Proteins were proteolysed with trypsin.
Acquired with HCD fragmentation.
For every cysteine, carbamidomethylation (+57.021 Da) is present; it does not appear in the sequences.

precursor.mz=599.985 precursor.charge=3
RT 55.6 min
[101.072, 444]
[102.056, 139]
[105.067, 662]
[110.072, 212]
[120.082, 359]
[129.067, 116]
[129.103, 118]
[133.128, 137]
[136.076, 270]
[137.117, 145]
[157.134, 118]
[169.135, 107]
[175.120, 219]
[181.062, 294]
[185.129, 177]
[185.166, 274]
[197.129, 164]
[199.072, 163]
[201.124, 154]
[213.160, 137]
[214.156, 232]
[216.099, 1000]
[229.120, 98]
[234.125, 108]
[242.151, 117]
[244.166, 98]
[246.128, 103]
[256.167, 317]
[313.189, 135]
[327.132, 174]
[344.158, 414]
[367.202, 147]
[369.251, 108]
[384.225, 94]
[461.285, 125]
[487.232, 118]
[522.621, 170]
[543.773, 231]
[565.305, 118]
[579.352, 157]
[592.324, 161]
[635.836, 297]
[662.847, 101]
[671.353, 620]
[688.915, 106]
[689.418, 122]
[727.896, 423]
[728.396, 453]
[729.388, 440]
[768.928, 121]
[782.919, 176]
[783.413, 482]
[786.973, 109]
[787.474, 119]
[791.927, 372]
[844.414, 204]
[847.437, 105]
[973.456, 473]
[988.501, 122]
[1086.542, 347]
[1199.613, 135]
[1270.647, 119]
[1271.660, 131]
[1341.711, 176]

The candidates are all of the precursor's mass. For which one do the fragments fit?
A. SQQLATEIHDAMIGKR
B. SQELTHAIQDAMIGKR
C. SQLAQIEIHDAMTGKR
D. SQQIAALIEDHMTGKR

Choice D (SQQIAALIEDHMTGKR). Matched ions (b and y): 9 for A, 3 for B, 7 for C and 16 for D.

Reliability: firm, 99%
Labelled peaks:
216.099 b2
671.353 y12(2+)
783.413 y14-NH3(2+)
973.456 y8
728.396 y13(2+)+i
101.072 imm Q
729.388 y6
727.896 y13(2+)
344.158 b3
791.927 y14(2+)
1086.542 y9
256.167 int. IAA
635.836 y11(2+)
214.156 int. QI-CO
543.773 y9(2+)
175.120 y1
110.072 imm H
844.414 y7
185.129 int. IA
782.919 y14-H2O(2+)
1341.711 y12
327.132 b3-NH3
199.072 b2-NH3
592.324 y5
102.056 imm E
313.189 int. QIA
461.285 y4
487.232 y8(2+)
157.134 int. IA-CO
242.151 int. QI
369.251 int. IAAL
847.437 y15-NH3(2+)
662.847 y12-NH3(2+)
384.225 int. QIAA